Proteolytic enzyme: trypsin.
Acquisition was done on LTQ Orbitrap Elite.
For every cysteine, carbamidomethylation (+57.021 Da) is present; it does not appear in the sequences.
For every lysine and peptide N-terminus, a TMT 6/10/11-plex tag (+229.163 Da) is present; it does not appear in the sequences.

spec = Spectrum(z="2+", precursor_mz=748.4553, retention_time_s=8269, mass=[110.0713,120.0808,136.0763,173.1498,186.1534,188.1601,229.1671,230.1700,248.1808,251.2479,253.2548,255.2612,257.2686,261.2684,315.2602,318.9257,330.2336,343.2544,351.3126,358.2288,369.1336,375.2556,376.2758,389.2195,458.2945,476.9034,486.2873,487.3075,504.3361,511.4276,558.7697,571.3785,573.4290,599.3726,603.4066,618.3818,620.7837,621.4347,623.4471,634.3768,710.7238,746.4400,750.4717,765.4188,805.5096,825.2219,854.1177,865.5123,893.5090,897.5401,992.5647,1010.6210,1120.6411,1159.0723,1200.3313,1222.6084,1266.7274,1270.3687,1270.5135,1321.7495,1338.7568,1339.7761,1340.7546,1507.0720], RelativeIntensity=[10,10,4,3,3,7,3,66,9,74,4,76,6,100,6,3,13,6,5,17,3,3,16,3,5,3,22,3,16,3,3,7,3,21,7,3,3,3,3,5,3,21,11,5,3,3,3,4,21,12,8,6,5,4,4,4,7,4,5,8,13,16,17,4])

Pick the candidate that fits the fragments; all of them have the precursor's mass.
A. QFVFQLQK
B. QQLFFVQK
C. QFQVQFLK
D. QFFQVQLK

B. b and y ions matched: 5 for A, 12 for B, 3 for C and 3 for D.

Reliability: near certain, 99%
Peak annotations:
120.0808  immonium F
230.1700  tag ion
330.2336  a1
358.2288  b1
376.2758  y1
389.2195  int. QLF
458.2945  a2
486.2873  b2
487.3075  y2-17
504.3361  y2
571.3785  a3
599.3726  b3
603.4066  y3
746.4400  b4
750.4717  y4
865.5123  a5
893.5090  b5
897.5401  y5
1010.6210  y6
1120.6411  b7